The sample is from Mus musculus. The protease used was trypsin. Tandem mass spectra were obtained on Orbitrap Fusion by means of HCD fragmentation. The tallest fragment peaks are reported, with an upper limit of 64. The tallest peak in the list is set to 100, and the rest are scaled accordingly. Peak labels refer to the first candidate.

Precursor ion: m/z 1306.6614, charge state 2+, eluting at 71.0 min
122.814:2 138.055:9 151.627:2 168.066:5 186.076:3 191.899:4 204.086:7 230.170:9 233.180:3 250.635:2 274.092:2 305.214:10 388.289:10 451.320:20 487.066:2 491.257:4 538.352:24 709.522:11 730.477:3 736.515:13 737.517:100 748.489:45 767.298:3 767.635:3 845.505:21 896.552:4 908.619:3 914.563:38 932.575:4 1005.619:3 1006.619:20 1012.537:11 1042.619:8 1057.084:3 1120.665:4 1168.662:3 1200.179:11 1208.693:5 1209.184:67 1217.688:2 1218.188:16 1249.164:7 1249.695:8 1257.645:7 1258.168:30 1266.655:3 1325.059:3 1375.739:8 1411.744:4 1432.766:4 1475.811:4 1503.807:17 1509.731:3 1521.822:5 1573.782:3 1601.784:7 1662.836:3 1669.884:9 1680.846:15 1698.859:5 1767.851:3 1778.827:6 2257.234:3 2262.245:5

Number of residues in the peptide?
Residues: 16.

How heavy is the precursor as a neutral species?
(m/z − 1.00728) × 2 = 2611.308 Da.

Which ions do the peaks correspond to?
mz,ion
451.320,y1
538.352,y2
748.489,y4
1012.537,y6
737.517,b1
730.477,y4-H2O
914.563,y6-H3PO4
1042.619,y8-H3PO4
1509.731,y12-H3PO4
709.522,a1
305.214,intact tag

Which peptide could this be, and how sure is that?
(+304.21)-K(+304.21)PGNNEGS(+79.97)GAPS(+79.97)PLSK(+304.21)
Match confidence: 99%
Next best: none

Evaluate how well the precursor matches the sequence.
Theoretical m/z = 1306.6688, thus error = -5.6 ppm.

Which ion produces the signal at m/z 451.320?
The peak at m/z 451.320 comes from y1, that is, the last residue (K), charge 1+.

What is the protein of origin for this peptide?
Clathrin coat assembly protein AP180 (Snap91, Q61548), residues 289 to 304.